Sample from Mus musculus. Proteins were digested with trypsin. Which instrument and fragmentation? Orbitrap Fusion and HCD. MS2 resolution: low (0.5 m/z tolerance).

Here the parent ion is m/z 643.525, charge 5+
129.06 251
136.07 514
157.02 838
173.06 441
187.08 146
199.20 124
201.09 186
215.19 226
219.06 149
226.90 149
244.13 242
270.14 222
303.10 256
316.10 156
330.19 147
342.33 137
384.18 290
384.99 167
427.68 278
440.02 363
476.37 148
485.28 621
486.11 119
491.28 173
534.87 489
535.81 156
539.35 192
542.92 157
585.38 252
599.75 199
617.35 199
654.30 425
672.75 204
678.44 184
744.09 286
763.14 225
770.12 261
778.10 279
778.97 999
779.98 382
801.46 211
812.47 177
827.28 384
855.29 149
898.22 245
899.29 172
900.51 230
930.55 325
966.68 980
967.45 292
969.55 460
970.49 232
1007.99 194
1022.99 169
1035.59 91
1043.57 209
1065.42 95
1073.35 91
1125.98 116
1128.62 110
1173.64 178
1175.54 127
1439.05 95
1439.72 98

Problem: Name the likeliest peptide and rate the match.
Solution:
1) ITLRQVFDSLHMDPYDLTVDSLDVHAGR (99%)

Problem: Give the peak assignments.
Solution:
Y immonium 136.07
y1-H2O+ 157.02
a2+ 187.08
b2+ 215.19
y5++ 270.14
y3+ 303.10
y7++ 384.18
y8++ 427.68
y4+ 440.02
y9++ 485.28
y10++ 534.87
y5+ 539.35
y11++ 585.38
y6+ 654.30
b13++ 778.97
b14++ 827.28
b16++ 966.68
y9+ 969.55
y9+ isotope 970.49
b17++ 1022.99
b9-NH3+ 1043.57
b18++ 1073.35
b10+ 1173.64

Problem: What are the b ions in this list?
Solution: b2, b10, b13, b14, b16, b17 and b18.

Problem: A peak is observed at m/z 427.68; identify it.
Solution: m/z 427.68 corresponds to y8++, i.e. the last 8 residues (SLDVHAGR), charge 2+.